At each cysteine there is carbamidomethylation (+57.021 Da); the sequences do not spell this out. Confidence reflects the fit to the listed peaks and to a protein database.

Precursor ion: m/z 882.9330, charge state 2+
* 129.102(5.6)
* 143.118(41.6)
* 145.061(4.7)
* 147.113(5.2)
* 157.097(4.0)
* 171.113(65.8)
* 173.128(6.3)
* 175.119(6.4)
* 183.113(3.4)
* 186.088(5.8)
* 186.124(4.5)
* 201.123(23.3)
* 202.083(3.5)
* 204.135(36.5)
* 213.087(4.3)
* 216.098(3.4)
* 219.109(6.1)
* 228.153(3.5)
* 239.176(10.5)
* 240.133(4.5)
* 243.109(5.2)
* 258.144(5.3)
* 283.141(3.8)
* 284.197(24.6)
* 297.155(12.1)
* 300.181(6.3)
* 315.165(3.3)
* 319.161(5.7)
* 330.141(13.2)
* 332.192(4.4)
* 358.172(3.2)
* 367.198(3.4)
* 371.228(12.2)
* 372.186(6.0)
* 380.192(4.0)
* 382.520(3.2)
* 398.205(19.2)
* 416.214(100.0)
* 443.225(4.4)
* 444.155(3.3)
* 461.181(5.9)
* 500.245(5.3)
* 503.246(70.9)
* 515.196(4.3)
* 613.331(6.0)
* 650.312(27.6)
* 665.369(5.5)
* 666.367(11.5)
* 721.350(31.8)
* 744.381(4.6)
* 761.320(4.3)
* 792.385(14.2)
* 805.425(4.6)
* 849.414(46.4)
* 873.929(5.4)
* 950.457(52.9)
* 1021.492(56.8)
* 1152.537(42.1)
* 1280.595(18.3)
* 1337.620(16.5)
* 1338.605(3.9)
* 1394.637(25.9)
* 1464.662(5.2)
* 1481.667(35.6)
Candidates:
1) AVISGGQMATGAAFSPDGK - very strong, 99%
Calculated monoisotopic mass: 1763.8512 Da; Source protein: Tol-Pal system protein TolB (tolB, Q1D0D0); Protein positions: 233-251; Observed mass: 1763.851 Da; Residues whose order the peaks leave open: A1-V2
Fragment annotation: {"147.113": "y1", "204.135": "y2", "319.161": "y3", "416.214": "y4", "503.246": "y5", "650.312": "y6", "721.350": "y7", "792.385": "y8", "849.414": "y9", "950.457": "y10", "1021.492": "y11", "1152.537": "y12", "1280.595": "y13", "1337.620": "y14", "1394.637": "y15", "1481.667": "y16", "171.113": "b2", "284.197": "b3", "371.228": "b4", "613.331": "b7", "129.102": "y1-H2O", "186.124": "y2-H2O", "398.205": "y4-H2O", "143.118": "a2", "873.929": "p-H2O++", "145.061": "SG internal", "173.128": "IS-CO internal", "183.113": "IS-H2O internal", "186.088": "GQ internal", "201.123": "IS internal", "202.083": "SGG internal", "213.087": "PD internal", "240.133": "ISG-H2O internal", "243.109": "GGQ internal", "258.144": "ISG internal", "315.165": "ISGG internal", "330.141": "SGGQ internal"}

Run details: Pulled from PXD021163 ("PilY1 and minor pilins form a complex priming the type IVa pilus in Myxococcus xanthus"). Derived from Myxococcus xanthus DK 1622. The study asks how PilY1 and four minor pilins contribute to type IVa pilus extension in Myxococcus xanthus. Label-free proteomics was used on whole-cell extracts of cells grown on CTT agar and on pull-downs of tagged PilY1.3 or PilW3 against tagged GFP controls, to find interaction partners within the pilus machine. Sample conditions: strain: DK1622 derivative. Cleaved with trypsin. Note that the instrument was Q Exactive.